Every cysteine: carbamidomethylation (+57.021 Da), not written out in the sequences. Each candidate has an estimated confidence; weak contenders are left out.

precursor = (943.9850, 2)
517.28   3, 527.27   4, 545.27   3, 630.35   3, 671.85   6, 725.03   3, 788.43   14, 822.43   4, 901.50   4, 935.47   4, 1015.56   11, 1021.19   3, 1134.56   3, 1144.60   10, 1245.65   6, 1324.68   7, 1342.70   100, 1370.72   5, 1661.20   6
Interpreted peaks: 630.35 = y6; 788.43 = y8; 901.50 = y9; 1015.56 = y10; 1144.60 = y11; 1245.65 = y12; 1342.70 = y13; 671.85 = y13^2; 822.43 = y16^2; 545.27 = b6; 1324.68 = y13-18; 527.27 = b6-18; 517.28 = a6; 935.47 = precursor-17^2
Top candidate: VGSGPFPTENLGTGGDLLR - 90%
Chemical formula: C82H131N23O28 | Theoretical neutral mass: 1885.9534 Da | Error: +1.1 ppm | Intensity explained: 90% | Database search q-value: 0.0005 | Order not fixed by the main ion series: V1-S3, G4-F6, G12-T13, G14-R19

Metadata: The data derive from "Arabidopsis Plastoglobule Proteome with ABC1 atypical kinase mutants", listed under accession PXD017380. The analysed material came from Arabidopsis thaliana. Sample conditions: strain: Col-0; time: 2.5 weeks growth; medium: soil, 16 hour photoperiod. The protease here was trypsin. Instrument for these spectra: Q Exactive.